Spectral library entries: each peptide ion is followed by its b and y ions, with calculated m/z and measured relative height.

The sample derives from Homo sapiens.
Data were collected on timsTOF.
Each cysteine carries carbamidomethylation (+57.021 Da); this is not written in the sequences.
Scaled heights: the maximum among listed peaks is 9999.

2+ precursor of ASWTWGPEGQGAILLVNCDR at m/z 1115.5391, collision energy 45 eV
889.456   9999 y7
564.219   9867 y4
1541.774   7319 y14
663.288   6860 y5
776.372   6078 y6
1130.599   5883 y10
1002.540   5620 y8
689.304   5488 b6
1666.859   5292 b16
446.203   4314 b4
632.283   4314 b5
450.177   4248 y3
1315.679   3137 y12
1341.622   2876 b13
1100.480   2744 b10
1454.706   2744 b14
1157.501   2157 b11
1598.796   1634 y15

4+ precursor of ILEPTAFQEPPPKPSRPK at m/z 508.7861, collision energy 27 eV
502.306   9999 y9^2
739.909   9667 y13^2
809.499   9120 y7
906.552   7582 y8
405.253   7416 y7^2
630.857   6318 y11^2
453.780   5991 y8^2
487.299   5825 y4
704.391   4780 y12^2
712.446   4121 y6
625.356   3845 b6
584.352   3791 y5
566.827   3186 y10^2
900.483   2856 b8
356.218   2417 b3
772.424   2087 b7
1260.706   2032 y11
1003.605   1538 y9

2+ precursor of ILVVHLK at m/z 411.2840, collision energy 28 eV
496.324   9999 y4
708.477   6284 y6
397.256   3408 y3
595.393   2832 y5
562.371   2744 b5
227.175   2654 b2
260.197   1283 y2

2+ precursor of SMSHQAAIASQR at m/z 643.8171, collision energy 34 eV
716.405   9999 y7
844.464   8598 y8
642.266   7465 b6
461.247   7358 y4
645.368   7167 y6
826.388   5927 b8
571.229   5873 b5
574.331   5580 y5
443.171   5092 b4
713.304   3962 b7
303.178   3610 y2
981.522   3020 y9
390.210   2883 y3
1068.554   2695 y10
306.112   2425 b3
1112.515   1051 b11
984.457   970 b10
897.425   674 b9

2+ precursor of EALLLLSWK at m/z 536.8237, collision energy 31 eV
646.392   9999 y5
420.224   6845 y3
872.560   6640 y7
314.171   6347 b3
533.308   4731 y4
333.192   4565 y2
427.255   3154 b4
943.598   2863 y8
759.476   2656 y6

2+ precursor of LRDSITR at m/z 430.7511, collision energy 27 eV
385.219   9999 b3
389.251   9872 y3
276.167   7514 y2
585.336   6367 b5
476.283   4777 y4
591.310   3820 y5
686.383   3693 b6
747.411   3183 y6
472.251   2802 b4

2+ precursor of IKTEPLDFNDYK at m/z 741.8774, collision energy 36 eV
242.186   9999 b2
310.176   9691 y2
686.314   7753 y5
472.277   7651 b4
1011.478   7348 y8
539.246   6938 y4
797.440   6630 b7
914.425   6327 y7
682.413   5815 b6
1140.521   5507 y9
1241.568   4387 y10
944.509   3877 b8

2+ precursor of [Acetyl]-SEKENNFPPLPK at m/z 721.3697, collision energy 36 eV
244.166   9999 y2
744.316   9999 b6
454.302   8432 y4
516.230   8173 b4
551.355   7045 y5
1055.552   5043 y9
812.466   4348 y7
891.384   3479 b7
630.273   1999 b5

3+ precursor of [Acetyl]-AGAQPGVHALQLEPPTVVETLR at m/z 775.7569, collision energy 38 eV
506.295   9999 y9^2
1011.583   4621 y9
1314.680   2178 b13
914.531   2148 y8
978.549   1881 y18^2
536.780   1822 b11^2
457.769   1333 y8^2
1185.637   1244 b12
389.251   1185 y3
623.315   1111 b7
1140.626   1037 y10
242.114   1022 b3
1019.534   1022 b20^2
716.430   992 y6
617.362   859 y5
817.478   859 y7
760.374   845 b8
370.172   829 b4
1106.608   800 y21^2
518.293   696 y4
831.411   682 b9
1072.553   652 b11
1381.769   652 y12
472.751   637 b10^2
1253.710   504 y11
944.495   430 b10

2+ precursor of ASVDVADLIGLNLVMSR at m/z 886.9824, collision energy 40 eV
1115.661   9999 y10
605.344   8446 y5
373.172   8276 b4
393.191   7153 y3
889.492   6723 y8
492.260   5947 y4
472.240   5864 b5
771.388   5776 b8
1230.688   5517 y11
543.277   5346 b6
1301.725   4138 y12
832.471   3794 y7
884.472   3706 b9
1054.578   3361 b11
1002.576   2673 y9
1400.793   2673 y13
658.304   2500 b7

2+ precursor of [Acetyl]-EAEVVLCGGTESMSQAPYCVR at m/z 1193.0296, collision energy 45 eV
1485.646   9999 y13
570.277   8715 b5
1542.667   8256 y14
471.209   6879 b4
683.361   6513 b6
597.281   5688 y4
765.371   5502 y6
843.392   4035 b7
980.462   3579 y8
1691.725   3210 b16
694.334   3027 y5

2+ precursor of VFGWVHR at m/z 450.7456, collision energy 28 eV
654.347   9999 y5
801.415   3393 y6
597.326   2946 y4
312.178   1089 y2
411.246   1063 y3
490.245   595 b4
726.372   563 b6
247.144   437 b2
304.166   326 b3